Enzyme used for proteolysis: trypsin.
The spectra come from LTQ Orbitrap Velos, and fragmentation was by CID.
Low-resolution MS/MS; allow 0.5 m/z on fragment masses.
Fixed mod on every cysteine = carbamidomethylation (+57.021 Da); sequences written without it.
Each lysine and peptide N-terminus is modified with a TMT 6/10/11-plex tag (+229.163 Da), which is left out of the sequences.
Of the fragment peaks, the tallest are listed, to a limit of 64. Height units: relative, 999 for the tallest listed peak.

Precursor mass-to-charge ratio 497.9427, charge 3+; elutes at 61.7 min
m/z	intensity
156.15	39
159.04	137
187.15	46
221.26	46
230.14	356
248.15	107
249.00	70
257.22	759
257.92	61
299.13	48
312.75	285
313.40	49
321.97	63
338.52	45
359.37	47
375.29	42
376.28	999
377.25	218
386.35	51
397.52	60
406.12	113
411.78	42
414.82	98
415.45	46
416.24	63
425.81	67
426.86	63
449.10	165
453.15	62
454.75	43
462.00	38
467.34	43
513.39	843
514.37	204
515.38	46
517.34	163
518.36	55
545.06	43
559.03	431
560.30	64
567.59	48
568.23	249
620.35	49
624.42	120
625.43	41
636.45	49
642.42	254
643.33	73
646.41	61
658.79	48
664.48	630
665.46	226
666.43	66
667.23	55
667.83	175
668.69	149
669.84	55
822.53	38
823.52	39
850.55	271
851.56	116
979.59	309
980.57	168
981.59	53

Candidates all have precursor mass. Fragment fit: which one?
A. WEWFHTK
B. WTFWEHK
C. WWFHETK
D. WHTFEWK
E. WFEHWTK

Answer: B (WTFWEHK). For the b and y ions, the match counts are 4 for A, 12 for B, 3 for C, 3 for D and 4 for E.

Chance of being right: 99%
Fragment matches: Imm-W 159.04, y2 2+ 257.22, y1 376.28, y1 M+1 377.25, y4 2+ 414.82, b1 416.24, b4 2+ 425.81, y2 513.39, y2 M+1 514.37, b2 517.34, b2 M+1 518.36, b6 2+ 559.03, y3-H2O 624.42, a3 636.45, y3 642.42, y3 M+1 643.33, b3-H2O 646.41, b3 664.48, b3 M+1 665.46, b4 850.55, b4 M+1 851.56, b5 979.59, b5 M+1 980.57